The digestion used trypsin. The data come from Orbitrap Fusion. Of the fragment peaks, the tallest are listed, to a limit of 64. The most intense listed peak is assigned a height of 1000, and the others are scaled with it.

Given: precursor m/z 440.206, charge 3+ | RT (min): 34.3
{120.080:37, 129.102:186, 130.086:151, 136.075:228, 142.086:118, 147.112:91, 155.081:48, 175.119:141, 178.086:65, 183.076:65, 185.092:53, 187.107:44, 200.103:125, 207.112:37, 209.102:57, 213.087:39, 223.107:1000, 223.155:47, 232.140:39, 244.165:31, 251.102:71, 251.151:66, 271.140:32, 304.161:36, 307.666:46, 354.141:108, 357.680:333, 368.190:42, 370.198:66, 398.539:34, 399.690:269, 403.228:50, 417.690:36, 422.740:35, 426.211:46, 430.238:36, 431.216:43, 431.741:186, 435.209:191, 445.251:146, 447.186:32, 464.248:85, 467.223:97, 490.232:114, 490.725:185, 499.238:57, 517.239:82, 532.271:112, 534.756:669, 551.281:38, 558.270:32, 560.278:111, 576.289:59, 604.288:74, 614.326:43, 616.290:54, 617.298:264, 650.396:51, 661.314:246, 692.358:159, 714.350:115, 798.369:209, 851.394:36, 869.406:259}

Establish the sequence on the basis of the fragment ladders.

Taking the precursor at m/z 440.206 with its charge of 3+, we get a neutral mass of 1317.596 Da.

y ladder (C-terminus first), start = water + proton (19.018):
y1 175.119: +156.101 = R
y2 304.161: +129.042 = E
y3 403.228: +99.067 = V
y4 532.271: +129.043 = E
y5 661.314: +129.043 = E
y6 798.369: +137.055 = H
y7 869.406: +71.037 = A
The whole peptide (MH+) lies 449.20 above the last y ion, matching an open gap

That gives <449.20>AHEEVER; these steps do not settle the rest.

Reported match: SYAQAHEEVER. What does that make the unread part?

Gap 449.20 -> SYAQ (449.191)
The whole peptide comes to 1317.595 Da, against 1317.596 measured.

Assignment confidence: near certain
Annotated peaks: 175.119 = y1 | 304.161 = y2 | 403.228 = y3 | 532.271 = y4 | 661.314 = y5 | 798.369 = y6 | 399.690 = y6++ | 869.406 = y7 | 435.209 = y7++ | 499.238 = y8++ | 534.756 = y9++ | 616.290 = y10++ | 251.102 = b2 | 851.394 = y7-H2O | 490.232 = y8-H2O++ | 490.725 = y8-NH3++ | 223.107 = a2 | 200.103 = internal-AQ | 209.102 = internal-AH | 271.140 = internal-AQA | 136.075 = imm. Y